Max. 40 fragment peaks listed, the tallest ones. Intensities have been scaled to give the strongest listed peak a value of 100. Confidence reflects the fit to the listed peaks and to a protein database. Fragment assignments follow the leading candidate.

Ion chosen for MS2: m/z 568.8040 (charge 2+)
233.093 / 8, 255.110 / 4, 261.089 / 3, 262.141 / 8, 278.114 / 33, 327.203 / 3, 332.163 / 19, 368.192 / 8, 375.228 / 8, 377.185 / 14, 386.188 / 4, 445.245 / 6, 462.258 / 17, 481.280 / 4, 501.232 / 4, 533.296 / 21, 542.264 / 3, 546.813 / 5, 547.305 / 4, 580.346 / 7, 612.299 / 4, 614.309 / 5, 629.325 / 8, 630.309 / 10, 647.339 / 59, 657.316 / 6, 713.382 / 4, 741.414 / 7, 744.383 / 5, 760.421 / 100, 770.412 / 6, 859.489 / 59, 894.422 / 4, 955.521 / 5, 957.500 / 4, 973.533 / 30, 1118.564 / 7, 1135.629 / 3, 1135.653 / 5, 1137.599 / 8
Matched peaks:
ion	m/z
b2-NH3	261.089
y2	262.141
b2	278.114
int NVL	327.203
y3	375.228
b3	377.185
y4	462.258
y5	533.296
y6-H2O	629.325
y6-NH3	630.309
y6	647.339
y7	760.421
y8	859.489
y9-H2O	955.521
y9	973.533
What it could be:
#1 YNVLNASIDK - secure
Mods: none
Elemental formula: C50H81N13O17
Calculated mass: 1135.5873 Da
Explained intensity: 73%
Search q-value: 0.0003
Neutral mass: 1135.593 Da
Stretches of unproven order: D9-K10

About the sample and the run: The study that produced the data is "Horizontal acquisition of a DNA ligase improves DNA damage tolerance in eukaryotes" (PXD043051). The biological material was derived from Adineta vaga. Sample details: material: whole animal soluble protein extract. The digestion used trypsin. Note that the instrument was timsTOF Pro.